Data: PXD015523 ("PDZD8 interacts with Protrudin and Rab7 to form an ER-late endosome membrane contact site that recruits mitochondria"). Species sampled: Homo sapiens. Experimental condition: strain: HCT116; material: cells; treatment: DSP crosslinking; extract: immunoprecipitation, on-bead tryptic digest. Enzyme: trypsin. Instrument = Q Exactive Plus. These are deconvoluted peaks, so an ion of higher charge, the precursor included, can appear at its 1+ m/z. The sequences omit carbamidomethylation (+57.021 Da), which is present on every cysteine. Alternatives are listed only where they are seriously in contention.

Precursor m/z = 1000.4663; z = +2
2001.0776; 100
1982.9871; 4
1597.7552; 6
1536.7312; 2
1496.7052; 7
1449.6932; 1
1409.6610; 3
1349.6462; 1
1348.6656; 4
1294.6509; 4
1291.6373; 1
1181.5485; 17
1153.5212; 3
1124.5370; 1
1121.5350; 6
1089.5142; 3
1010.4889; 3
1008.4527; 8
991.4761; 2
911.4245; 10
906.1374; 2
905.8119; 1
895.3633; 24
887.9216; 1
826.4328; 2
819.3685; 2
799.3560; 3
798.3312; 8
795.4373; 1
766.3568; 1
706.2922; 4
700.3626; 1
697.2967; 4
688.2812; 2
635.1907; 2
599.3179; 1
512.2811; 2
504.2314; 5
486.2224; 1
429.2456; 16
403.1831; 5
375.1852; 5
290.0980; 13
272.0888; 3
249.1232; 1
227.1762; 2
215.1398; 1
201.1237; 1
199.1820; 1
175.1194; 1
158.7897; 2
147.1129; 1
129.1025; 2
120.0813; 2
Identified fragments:
- 147.11: y1 +K
- 429.25: y4 +PNA
- 697.30: y6 +ST(ph)
- 798.33: y7 +T
- 911.42: y8 +L
- 1010.49: y9 +V
- 1124.54: y10 +N
- 1181.55: y11 +G
- 1294.65: y12 +L
- 1409.66: y13 +D
- 1496.71: y14 +S
- 1597.76: y15 +T
- 290.10: b3 +SSD
- 403.18: b4 +I
- 504.23: b5 +T
- 706.29: b7 +SD
- 819.37: b8 +L
- 1089.51: b11 +GNV
- 129.10: y1-H2O
- 201.12: y2-NH3
- 512.28: y5-H3PO4
- 599.32: y6-H3PO4
- 700.36: y7-H3PO4
- 272.09: b3-H2O
- 486.22: b5-H2O
- 688.28: b7-H2O
- 375.19: a4
- 991.48: precursor-H2O++
- 215.14: IT internal
Putative peptide: SSDITSDLGNVLTST(ph)PNAK
ID confidence: 85%
Also possible: SSDITSDLGNVLTS(ph)TPNAK 10%
Positional isomers that this scan does not fully resolve.
PTMs: phosphorylation on T15
Elemental formula: C79H135N22O36P
Theoretical neutral mass: 1998.9147 Da
Precursor mass error: +1.7 ppm